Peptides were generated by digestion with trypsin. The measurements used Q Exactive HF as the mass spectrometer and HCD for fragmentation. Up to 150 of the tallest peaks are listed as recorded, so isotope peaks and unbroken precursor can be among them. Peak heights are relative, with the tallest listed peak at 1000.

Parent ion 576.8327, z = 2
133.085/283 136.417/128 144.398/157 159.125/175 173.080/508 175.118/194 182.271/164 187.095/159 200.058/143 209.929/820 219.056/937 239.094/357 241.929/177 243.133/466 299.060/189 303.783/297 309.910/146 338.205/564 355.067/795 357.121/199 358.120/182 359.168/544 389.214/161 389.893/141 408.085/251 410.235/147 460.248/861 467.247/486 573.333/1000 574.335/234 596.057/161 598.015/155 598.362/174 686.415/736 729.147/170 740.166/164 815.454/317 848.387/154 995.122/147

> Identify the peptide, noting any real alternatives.
* (pyro)-QLLELLAVDR: 99%

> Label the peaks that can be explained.
175.118,y1
338.205,b3
389.214,y3
460.248,y4
467.247,b4
573.333,y5
574.335,y5 isotope
686.415,y6
815.454,y7

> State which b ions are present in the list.
b3 and b4.

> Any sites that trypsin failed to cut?
Missed cleavages: none.

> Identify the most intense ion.
m/z 573.333 is y5: the last 5 residues (LAVDR), charge 1+.